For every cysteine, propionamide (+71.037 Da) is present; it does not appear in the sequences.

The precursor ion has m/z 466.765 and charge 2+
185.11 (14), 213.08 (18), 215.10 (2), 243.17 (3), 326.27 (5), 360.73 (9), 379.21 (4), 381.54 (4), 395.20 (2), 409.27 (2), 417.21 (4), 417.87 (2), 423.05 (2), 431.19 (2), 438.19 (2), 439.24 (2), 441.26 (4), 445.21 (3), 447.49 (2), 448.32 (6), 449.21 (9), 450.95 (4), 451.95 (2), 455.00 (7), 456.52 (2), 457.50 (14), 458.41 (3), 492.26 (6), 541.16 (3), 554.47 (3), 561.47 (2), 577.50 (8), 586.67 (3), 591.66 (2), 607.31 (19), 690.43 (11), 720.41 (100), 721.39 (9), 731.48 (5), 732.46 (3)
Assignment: VILDLM(ox)GR [99%]
PTMs: oxidation on M6 | Elemental formula: C40H73N11O12S | Monoisotopic mass: 931.5161 Da | Share of listed intensity explained: 69% | Backbone bonds with an ion: 5 of 7 | Observed mass: 931.515 Da
Assigned peaks: 185.11 a2 | 213.08 b2 | 215.10 y2-NH3 | 326.27 b3 | 360.73 y6++ | 379.21 y3 | 417.21 y7++ | 441.26 b4 | 457.50 parent-H2O++ | 492.26 y4 | 554.47 b5 | 607.31 y5 | 720.41 y6 | 721.39 y6 M+1

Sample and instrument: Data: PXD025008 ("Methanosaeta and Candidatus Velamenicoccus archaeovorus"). The sample: run type: fraction series; organism: Methanosaeta and Candidatus Velamenicoccus archaeovorus (enrichment culture); material: cells; medium: methanogenic medium with limonene as carbon source; extract: 10 000 S pellet (10kS cells); fraction: gel slice 02. Protease for the digest: trypsin. Instrument = LTQ Orbitrap Velos; fragmentation = CID. Low-resolution MS/MS; allow 0.5 m/z on fragment masses.